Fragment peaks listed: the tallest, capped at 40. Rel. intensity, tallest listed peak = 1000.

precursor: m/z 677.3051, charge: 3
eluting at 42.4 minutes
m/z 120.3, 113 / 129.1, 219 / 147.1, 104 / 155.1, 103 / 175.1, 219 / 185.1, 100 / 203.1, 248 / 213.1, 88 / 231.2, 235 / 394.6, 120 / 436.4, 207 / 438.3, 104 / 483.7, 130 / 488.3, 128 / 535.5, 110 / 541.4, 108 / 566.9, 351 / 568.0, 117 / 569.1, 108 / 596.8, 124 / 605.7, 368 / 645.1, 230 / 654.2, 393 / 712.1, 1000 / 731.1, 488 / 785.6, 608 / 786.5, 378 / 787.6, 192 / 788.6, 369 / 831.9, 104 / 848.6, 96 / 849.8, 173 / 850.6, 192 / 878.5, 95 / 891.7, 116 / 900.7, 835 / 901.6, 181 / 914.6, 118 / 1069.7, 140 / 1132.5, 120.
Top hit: TETEFPDEDEETRLYR (0.99)
Molecular formula: C86H128N22O35 | Monoisotopic mass: 2028.8912 Da | Precursor mass error: +1.1 ppm | Intensity explained: 48% | Cleavages seen: 8 of 15 | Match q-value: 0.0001 | From protein: RNA-binding protein 33 (RBM33, Q96EV2)
Peak annotations: 120.3 -> Imm-F, 175.1 -> y1, 203.1 -> a2, 213.1 -> b2-H2O, 231.2 -> b2, 483.7 -> y7²⁺, 541.4 -> y8²⁺, 566.9 -> y13³⁺, 605.7 -> y9²⁺, 712.1 -> y11²⁺, 785.6 -> y12²⁺, 849.8 -> y13²⁺, 900.7 -> y14²⁺

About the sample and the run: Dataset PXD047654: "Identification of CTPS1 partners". Biological source: Homo sapiens. The sample: strain: HEK293T; material: cells; extract: GFP-Trap immunoprecipitate, on-bead tryptic digest. The protease here was trypsin. Instrument: Orbitrap Fusion (fragmentation by HCD). The fragment scans are low resolution (about ±0.5 m/z).